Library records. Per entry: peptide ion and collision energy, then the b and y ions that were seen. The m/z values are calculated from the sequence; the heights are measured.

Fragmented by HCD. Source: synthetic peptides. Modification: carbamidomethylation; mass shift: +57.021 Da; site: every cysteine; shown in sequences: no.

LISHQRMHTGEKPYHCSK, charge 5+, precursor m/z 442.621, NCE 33
productMz: 147.113; ab: 0.459; id: y1+
productMz: 234.145; ab: 0.244; id: y2+
productMz: 266.121; ab: 0.228; id: y4++
productMz: 394.175; ab: 0.523; id: y3+
productMz: 396.179; ab: 0.548; id: y6++
productMz: 460.226; ab: 0.214; id: y7++
productMz: 492.224; ab: 1.000; id: y12+++
productMz: 524.748; ab: 0.406; id: y8++
productMz: 531.234; ab: 0.555; id: y4+
productMz: 553.258; ab: 0.670; id: y9++
productMz: 586.944; ab: 0.316; id: y14+++
productMz: 632.630; ab: 0.222; id: y15+++
productMz: 661.641; ab: 0.400; id: y16+++
productMz: 694.298; ab: 0.201; id: y5+
productMz: 699.335; ab: 0.288; id: y17+++
productMz: 791.350; ab: 0.661; id: y6+

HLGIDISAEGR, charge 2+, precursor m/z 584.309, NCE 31
productMz: 175.119; ab: 0.030; id: y1+
productMz: 232.140; ab: 0.158; id: y2+
productMz: 251.150; ab: 1.000; id: b2+
productMz: 308.172; ab: 0.083; id: b3+
productMz: 361.183; ab: 0.013; id: y3+
productMz: 421.256; ab: 0.066; id: b4+
productMz: 430.727; ab: 0.002; id: y8++
productMz: 432.220; ab: 0.023; id: y4+
productMz: 515.780; ab: 0.012; id: y10++
productMz: 519.252; ab: 0.084; id: y5+
productMz: 536.283; ab: 0.070; id: b5+
productMz: 632.336; ab: 0.208; id: y6+
productMz: 649.367; ab: 0.020; id: b6+
productMz: 736.399; ab: 0.007; id: b7+
productMz: 747.363; ab: 0.158; id: y7+
productMz: 807.436; ab: 0.007; id: b8+
productMz: 860.447; ab: 0.060; id: y8+
productMz: 917.469; ab: 0.920; id: y9+
productMz: 936.479; ab: 0.024; id: b9+
productMz: 993.500; ab: 0.003; id: b10+
productMz: 1030.553; ab: 0.278; id: y10+

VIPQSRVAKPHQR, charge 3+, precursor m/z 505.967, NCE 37
productMz: 175.119; ab: 0.071; id: y1+
productMz: 213.160; ab: 0.053; id: b2+
productMz: 269.148; ab: 0.094; id: y4++
productMz: 303.178; ab: 0.025; id: y2+
productMz: 537.289; ab: 0.127; id: y4+
productMz: 539.815; ab: 0.060; id: y9++
productMz: 603.844; ab: 0.091; id: y10++
productMz: 652.371; ab: 1.000; id: y11++

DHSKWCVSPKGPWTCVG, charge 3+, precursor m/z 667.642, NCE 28
productMz: 175.108; ab: 0.508; id: y2+
productMz: 253.093; ab: 0.510; id: b2+
productMz: 335.138; ab: 0.270; id: y3+
productMz: 340.125; ab: 0.131; id: b3+
productMz: 407.669; ab: 0.061; id: b6++
productMz: 436.186; ab: 0.050; id: y4+
productMz: 457.203; ab: 0.124; id: b7++
productMz: 468.220; ab: 0.088; id: b4+
productMz: 500.719; ab: 0.247; id: b8++
productMz: 613.293; ab: 0.036; id: b10++
productMz: 641.803; ab: 0.043; id: b11++
productMz: 654.299; ab: 0.076; id: b5+
productMz: 783.370; ab: 0.287; id: b13++
productMz: 814.330; ab: 0.103; id: b6+
productMz: 831.400; ab: 0.054; id: y14++
productMz: 833.893; ab: 0.529; id: b14++
productMz: 874.916; ab: 0.086; id: y15++
productMz: 913.398; ab: 0.296; id: b7+
productMz: 913.909; ab: 1.000; id: b15++
productMz: 1000.431; ab: 0.271; id: b8+
productMz: 1088.519; ab: 0.055; id: y10+

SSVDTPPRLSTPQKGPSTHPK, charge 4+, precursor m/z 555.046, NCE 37
productMz: 147.113; ab: 0.161; id: y1+
productMz: 175.071; ab: 0.539; id: b2+
productMz: 244.166; ab: 0.962; id: y2+
productMz: 333.682; ab: 0.059; id: y6++
productMz: 362.193; ab: 0.079; id: y7++
productMz: 381.224; ab: 0.085; id: y3+
productMz: 389.167; ab: 0.052; id: b4+
productMz: 426.240; ab: 0.118; id: y8++
productMz: 482.272; ab: 0.044; id: y4+
productMz: 538.796; ab: 0.181; id: y10++
productMz: 569.304; ab: 0.085; id: y5+
productMz: 576.657; ab: 0.309; id: y16+++
productMz: 589.320; ab: 0.022; id: y11++
productMz: 610.339; ab: 0.247; id: y17+++
productMz: 648.681; ab: 0.214; id: y18+++
productMz: 666.357; ab: 0.419; id: y6+
productMz: 681.704; ab: 0.098; id: y19+++
productMz: 689.378; ab: 0.071; id: y13++
productMz: 723.378; ab: 1.000; id: y7+
productMz: 767.428; ab: 0.056; id: y14++
productMz: 776.410; ab: 0.043; id: b15++
productMz: 815.955; ab: 0.162; id: y15++
productMz: 851.473; ab: 0.460; id: y8+
productMz: 864.481; ab: 0.372; id: y16++
productMz: 868.452; ab: 0.168; id: b17++
productMz: 915.005; ab: 0.079; id: y17++
productMz: 972.518; ab: 0.070; id: y18++
productMz: 979.532; ab: 0.079; id: y9+
productMz: 1065.569; ab: 0.045; id: y20++
productMz: 1076.585; ab: 0.056; id: y10+

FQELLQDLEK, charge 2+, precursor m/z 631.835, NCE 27
productMz: 147.113; ab: 0.049; id: y1+
productMz: 276.134; ab: 0.591; id: b2+
productMz: 373.208; ab: 0.006; id: y6++
productMz: 389.239; ab: 0.053; id: y3+
productMz: 405.177; ab: 0.244; id: b3+
productMz: 429.750; ab: 0.010; id: y7++
productMz: 504.266; ab: 0.111; id: y4+
productMz: 518.261; ab: 0.077; id: b4+
productMz: 558.301; ab: 0.053; id: y9++
productMz: 631.345; ab: 0.034; id: b5+
productMz: 632.325; ab: 0.301; id: y5+
productMz: 745.409; ab: 0.334; id: y6+
productMz: 759.404; ab: 0.009; id: b6+
productMz: 858.493; ab: 0.340; id: y7+
productMz: 874.430; ab: 0.008; id: b7+
productMz: 987.536; ab: 1.000; id: y8+
productMz: 1115.594; ab: 0.033; id: y9+

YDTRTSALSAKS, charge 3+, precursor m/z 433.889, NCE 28
productMz: 106.050; ab: 0.053; id: y1+
productMz: 196.611; ab: 0.036; id: y4++
productMz: 234.145; ab: 0.240; id: y2+
productMz: 253.153; ab: 0.086; id: y5++
productMz: 268.627; ab: 0.017; id: b4++
productMz: 279.098; ab: 0.175; id: b2+
productMz: 288.671; ab: 0.005; id: y6++
productMz: 305.182; ab: 0.110; id: y3+
productMz: 319.151; ab: 0.014; id: b5++
productMz: 362.667; ab: 0.044; id: b6++
productMz: 392.214; ab: 0.497; id: y4+
productMz: 398.185; ab: 0.042; id: b7++
productMz: 454.727; ab: 0.012; id: b8++
productMz: 460.762; ab: 0.034; id: y9++
productMz: 498.243; ab: 0.020; id: b9++
productMz: 505.298; ab: 0.173; id: y5+
productMz: 511.285; ab: 0.796; id: y10++
productMz: 536.246; ab: 0.020; id: b4+
productMz: 568.799; ab: 1.000; id: y11++
productMz: 576.335; ab: 0.055; id: y6+
productMz: 637.294; ab: 0.015; id: b5+
productMz: 663.367; ab: 0.016; id: y7+
productMz: 724.326; ab: 0.046; id: b6+
productMz: 764.415; ab: 0.008; id: y8+
productMz: 795.363; ab: 0.221; id: b7+
productMz: 908.447; ab: 0.028; id: b8+
productMz: 995.479; ab: 0.014; id: b9+
productMz: 1066.516; ab: 0.012; id: b10+

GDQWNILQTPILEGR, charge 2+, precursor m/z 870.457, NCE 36
productMz: 173.056; ab: 0.182; id: b2+
productMz: 175.119; ab: 0.128; id: y1+
productMz: 232.140; ab: 0.330; id: y2+
productMz: 301.114; ab: 0.242; id: b3+
productMz: 361.183; ab: 0.127; id: y3+
productMz: 474.267; ab: 0.124; id: y4+
productMz: 487.194; ab: 0.103; id: b4+
productMz: 601.237; ab: 0.038; id: b5+
productMz: 684.404; ab: 0.547; id: y6+
productMz: 714.321; ab: 0.079; id: b6+
productMz: 785.452; ab: 0.373; id: y7+
productMz: 913.510; ab: 0.455; id: y8+
productMz: 1026.594; ab: 1.000; id: y9+
productMz: 1139.678; ab: 0.275; id: y10+
productMz: 1253.721; ab: 0.362; id: y11+
productMz: 1439.801; ab: 0.079; id: y12+

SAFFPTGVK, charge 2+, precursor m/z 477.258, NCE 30
productMz: 147.113; ab: 0.041; id: y1+
productMz: 159.076; ab: 0.291; id: b2+
productMz: 246.181; ab: 0.014; id: y2+
productMz: 251.155; ab: 0.046; id: y5++
productMz: 303.203; ab: 0.065; id: y3+
productMz: 306.145; ab: 0.159; id: b3+
productMz: 324.689; ab: 0.023; id: y6++
productMz: 398.224; ab: 0.028; id: y7++
productMz: 404.250; ab: 0.044; id: y4+
productMz: 453.213; ab: 0.003; id: b4+
productMz: 501.303; ab: 1.000; id: y5+
productMz: 550.266; ab: 0.012; id: b5+
productMz: 648.372; ab: 0.479; id: y6+
productMz: 795.440; ab: 0.543; id: y7+
productMz: 807.404; ab: 0.003; id: b8+
productMz: 866.477; ab: 0.026; id: y8+

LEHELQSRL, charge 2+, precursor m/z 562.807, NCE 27
productMz: 132.102; ab: 0.007; id: y1+
productMz: 243.134; ab: 0.038; id: b2+
productMz: 288.203; ab: 0.006; id: y2+
productMz: 375.235; ab: 0.039; id: y3+
productMz: 380.193; ab: 0.127; id: b3+
productMz: 441.743; ab: 1.000; id: y7++
productMz: 497.259; ab: 0.135; id: b8++
productMz: 503.294; ab: 0.088; id: y4+
productMz: 506.265; ab: 0.205; id: y8++
productMz: 509.235; ab: 0.076; id: b4+
productMz: 616.378; ab: 0.192; id: y5+
productMz: 622.320; ab: 0.032; id: b5+
productMz: 745.420; ab: 0.259; id: y6+
productMz: 750.378; ab: 0.020; id: b6+
productMz: 837.410; ab: 0.006; id: b7+
productMz: 882.479; ab: 0.172; id: y7+
productMz: 1011.522; ab: 0.022; id: y8+

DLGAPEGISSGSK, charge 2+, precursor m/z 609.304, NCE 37
productMz: 147.113; ab: 0.032; id: y1+
productMz: 229.118; ab: 0.620; id: b2+
productMz: 234.145; ab: 0.034; id: y2+
productMz: 286.140; ab: 1.000; id: b3+
productMz: 291.166; ab: 0.062; id: y3+
productMz: 357.177; ab: 0.082; id: b4+
productMz: 378.198; ab: 0.139; id: y4+
productMz: 431.219; ab: 0.270; id: y9++
productMz: 454.230; ab: 0.003; id: b5+
productMz: 465.230; ab: 0.356; id: y5+
productMz: 466.738; ab: 0.003; id: y10++
productMz: 578.314; ab: 0.050; id: y6+
productMz: 583.272; ab: 0.002; id: b6+
productMz: 635.336; ab: 0.358; id: y7+
productMz: 764.378; ab: 0.180; id: y8+
productMz: 861.431; ab: 0.737; id: y9+
productMz: 932.468; ab: 0.024; id: y10+
productMz: 989.490; ab: 0.126; id: y11+

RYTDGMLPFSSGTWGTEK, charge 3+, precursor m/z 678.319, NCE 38
productMz: 147.113; ab: 0.347; id: y1+
productMz: 377.203; ab: 0.074; id: y3+
productMz: 434.225; ab: 0.271; id: y4+
productMz: 536.246; ab: 0.415; id: b4+
productMz: 593.268; ab: 0.454; id: b5+
productMz: 620.304; ab: 0.226; id: y5+
productMz: 721.352; ab: 0.200; id: y6+
productMz: 724.308; ab: 1.000; id: b6+
productMz: 778.373; ab: 0.155; id: y7+
productMz: 837.392; ab: 0.603; id: b7+
productMz: 865.405; ab: 0.164; id: y8+
productMz: 934.445; ab: 0.073; id: b8+
productMz: 952.437; ab: 0.370; id: y9+
productMz: 1099.505; ab: 0.148; id: y10+
productMz: 1196.558; ab: 0.133; id: y11+